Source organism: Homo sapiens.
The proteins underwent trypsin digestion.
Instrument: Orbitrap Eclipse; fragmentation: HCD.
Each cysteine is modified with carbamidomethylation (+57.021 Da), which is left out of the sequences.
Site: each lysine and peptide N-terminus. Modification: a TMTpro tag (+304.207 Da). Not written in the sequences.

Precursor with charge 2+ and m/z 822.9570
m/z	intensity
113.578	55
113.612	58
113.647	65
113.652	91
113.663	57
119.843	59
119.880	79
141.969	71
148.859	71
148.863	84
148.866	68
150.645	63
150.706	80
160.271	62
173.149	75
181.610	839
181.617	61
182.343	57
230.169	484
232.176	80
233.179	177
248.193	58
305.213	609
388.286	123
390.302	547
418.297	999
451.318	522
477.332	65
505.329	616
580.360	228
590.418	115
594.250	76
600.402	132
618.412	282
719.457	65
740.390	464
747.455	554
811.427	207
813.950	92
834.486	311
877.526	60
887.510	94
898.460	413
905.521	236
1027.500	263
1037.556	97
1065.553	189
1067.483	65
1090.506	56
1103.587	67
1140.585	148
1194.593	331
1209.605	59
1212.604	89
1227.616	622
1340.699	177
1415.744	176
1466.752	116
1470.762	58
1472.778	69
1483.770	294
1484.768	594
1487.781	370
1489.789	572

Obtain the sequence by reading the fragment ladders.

Neutral precursor mass: 1643.899 Da, from m/z 822.9570 at charge 2+.

y series, read from the C-terminus, beginning at water plus a proton (19.018):
y1 451.318: +432.300 = K(+304.21)
y2 580.360: +129.042 = E
y3 740.390: +160.030 = C(+57.02)
y4 811.427: +71.037 = A
y5 898.460: +87.033 = S
y6 1027.500: +129.040 = E
y7 1140.585: +113.085 = L/I
y8 1227.616: +87.031 = S
Intact peptide (MH+) less the final y ion: 417.29 = L/I with the terminal +304.21

We read the b series from the N-terminus, starting from a proton (1.007):
b1 418.297: +417.290 = L/I with the terminal +304.21
b2 505.329: +87.032 = S
b3 618.412: +113.083 = L/I
b4 747.455: +129.043 = E
b5 834.486: +87.031 = S
b6 905.521: +71.035 = A
b7 1065.553: +160.032 = C(+57.02)
b8 1194.593: +129.040 = E
Mass difference, last b ion to MH+ minus H2O: 432.30 = K(+304.21)

ISIESACEK matches; calculated mass 1643.905 Da. These steps cannot tell L from I.

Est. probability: 99%
Fragment annotation:
* 451.318 = y1
* 580.360 = y2
* 740.390 = y3
* 811.427 = y4
* 898.460 = y5
* 1027.500 = y6
* 1140.585 = y7
* 1227.616 = y8
* 418.297 = b1
* 505.329 = b2
* 618.412 = b3
* 747.455 = b4
* 834.486 = b5
* 905.521 = b6
* 1065.553 = b7
* 1194.593 = b8
* 1209.605 = y8-H2O
* 600.402 = b3-H2O
* 887.510 = b6-H2O
* 390.302 = a1
* 477.332 = a2
* 590.418 = a3
* 719.457 = a4
* 877.526 = a6
* 1037.556 = a7
* 813.950 = parent-H2O++
* 305.213 = cleaved tag